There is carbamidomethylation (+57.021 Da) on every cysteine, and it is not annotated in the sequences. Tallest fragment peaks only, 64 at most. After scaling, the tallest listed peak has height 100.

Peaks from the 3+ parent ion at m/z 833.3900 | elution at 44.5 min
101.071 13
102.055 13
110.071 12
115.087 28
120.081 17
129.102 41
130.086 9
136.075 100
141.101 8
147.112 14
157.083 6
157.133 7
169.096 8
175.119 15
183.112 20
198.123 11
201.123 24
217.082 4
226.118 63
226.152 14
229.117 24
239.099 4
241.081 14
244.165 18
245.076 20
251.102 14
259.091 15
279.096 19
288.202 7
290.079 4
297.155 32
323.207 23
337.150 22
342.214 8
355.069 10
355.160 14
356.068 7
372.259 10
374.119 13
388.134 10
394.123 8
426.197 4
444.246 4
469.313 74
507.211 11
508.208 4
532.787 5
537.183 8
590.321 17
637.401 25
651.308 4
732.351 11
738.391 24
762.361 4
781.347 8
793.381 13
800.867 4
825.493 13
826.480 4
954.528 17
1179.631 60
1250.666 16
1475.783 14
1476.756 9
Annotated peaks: 136.08 = imm(Y) | 469.31 = y4 | 226.12 = int. PQ | 1179.63 = y11 | 129.10 = y1-H2O | 297.16 = int. PQA | 637.40 = y6 | 201.12 = a2 | 229.12 = b2 | 738.39 = y14^2 | 323.21 = int. PPK | 337.15 = int. EPQ-H2O | 245.08 = int. DE | 279.10 = int. DY | 590.32 = y11^2 | 954.53 = y9 | 1250.67 = y12 | 259.09 = int. EE | 355.16 = int. EPQ | 226.15 = int. PK | 241.08 = int. EE-H2O | 251.10 = int. DY-CO | 147.11 = y1 | 1475.78 = y14 | 102.06 = imm(E) | 101.07 = imm(Q) | 374.12 = int. DEE | 198.12 = int. PQ-CO | 507.21 = b4 | 388.13 = int. EEE | 372.26 = y3 | 130.09 = y1-NH3 | 141.10 = int. AP-CO | 169.10 = int. AP | 394.12 = int. DYD | 537.18 = int. YDEE | 532.79 = y10-H2O^2 | 651.31 = int. PQAPQE | 217.08 = int. ES | 426.20 = int. EPQA
Candidates, best first:
* LDYDEEEEPQAPQESTPAPPKK [99%]
PTMs: none; Theoretical neutral mass: 2497.1496 Da; Mass error: -0.6 ppm; Share of listed intensity explained: 78%; From protein: ATP-dependent RNA helicase DDX39A (DDX39A, O00148); Residues: 11-32; Order taken from the database: L1-D2, Y3-D4, P9-Q10, P12-Q13, E14-T16, P17-A18, P20-K21

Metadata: This one is from Homo sapiens. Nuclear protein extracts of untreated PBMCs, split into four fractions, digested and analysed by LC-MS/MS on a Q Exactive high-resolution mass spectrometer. Sample details: material: peripheral blood mononuclear cells; treatment: untreated control; extract: nuclear proteins; method: Q Exactive LC-MS/MS. Fragmentation = HCD.